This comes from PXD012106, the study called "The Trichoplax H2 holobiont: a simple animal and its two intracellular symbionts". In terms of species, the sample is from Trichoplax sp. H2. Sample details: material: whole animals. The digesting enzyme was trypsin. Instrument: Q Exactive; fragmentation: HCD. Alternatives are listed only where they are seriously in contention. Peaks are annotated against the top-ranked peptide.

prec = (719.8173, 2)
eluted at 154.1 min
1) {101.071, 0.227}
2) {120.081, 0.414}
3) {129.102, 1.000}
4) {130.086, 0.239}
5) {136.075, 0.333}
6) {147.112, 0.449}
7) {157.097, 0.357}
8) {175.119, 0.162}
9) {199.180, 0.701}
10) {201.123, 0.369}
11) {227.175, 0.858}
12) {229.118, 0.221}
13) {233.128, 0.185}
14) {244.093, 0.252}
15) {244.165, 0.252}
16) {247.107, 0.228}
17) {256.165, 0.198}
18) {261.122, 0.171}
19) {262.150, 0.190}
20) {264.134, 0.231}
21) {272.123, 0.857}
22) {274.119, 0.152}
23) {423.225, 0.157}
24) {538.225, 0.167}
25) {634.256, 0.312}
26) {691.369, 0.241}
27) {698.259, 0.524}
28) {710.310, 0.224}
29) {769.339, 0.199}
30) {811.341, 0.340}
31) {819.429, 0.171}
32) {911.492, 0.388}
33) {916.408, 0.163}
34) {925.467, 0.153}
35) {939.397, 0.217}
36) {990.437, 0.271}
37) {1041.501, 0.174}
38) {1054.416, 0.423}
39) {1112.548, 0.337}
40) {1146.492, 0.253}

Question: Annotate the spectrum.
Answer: 175.119 is y1 +R | 262.150 is y2 +S | 538.225 is y4 +EM[Oxidation] | 698.259 is y5 +C[Carbamidomethyl] | 811.341 is y6 +L | 939.397 is y7 +Q | 1054.416 is y8 +D | 157.097 is b2 +GV | 272.123 is b3 +D | 634.256 is y5-64 | 129.102 is a2 | 101.071 is imm(Q)

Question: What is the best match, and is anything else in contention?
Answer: GVDLDQLC[Carbamidomethyl]EM[Oxidation]SR
Match confidence: 99%
Close rivals: none

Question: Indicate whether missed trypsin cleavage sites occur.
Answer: None.